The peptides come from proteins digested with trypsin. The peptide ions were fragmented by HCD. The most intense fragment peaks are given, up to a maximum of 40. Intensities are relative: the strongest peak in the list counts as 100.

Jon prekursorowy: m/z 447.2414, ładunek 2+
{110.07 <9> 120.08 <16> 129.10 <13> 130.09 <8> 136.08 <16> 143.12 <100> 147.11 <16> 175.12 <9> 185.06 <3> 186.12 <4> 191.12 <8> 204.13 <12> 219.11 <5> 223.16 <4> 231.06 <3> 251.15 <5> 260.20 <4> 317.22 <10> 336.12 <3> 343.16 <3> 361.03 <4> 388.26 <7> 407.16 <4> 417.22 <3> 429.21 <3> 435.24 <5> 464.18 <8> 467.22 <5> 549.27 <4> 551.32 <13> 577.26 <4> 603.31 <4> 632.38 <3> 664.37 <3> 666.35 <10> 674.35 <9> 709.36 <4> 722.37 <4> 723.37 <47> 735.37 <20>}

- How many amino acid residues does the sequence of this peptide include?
  8 amino acid residues.

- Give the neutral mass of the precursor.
  Multiplying (m/z − 1.00728) by 2 gives a neutral mass of 892.468 Da.

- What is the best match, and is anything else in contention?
  NIYEGGLK
Confidence in the match: 85%

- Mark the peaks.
  y1 = 147.11; Imm-Y = 136.08; y1-H2O = 129.10; y3 = 317.22; y6 = 666.35; y1-NH3 = 130.09; y2 = 260.20; a5 = 549.27; b5 = 577.26

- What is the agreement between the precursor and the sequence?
  Calculated m/z: 447.2400; error: +3.1 ppm.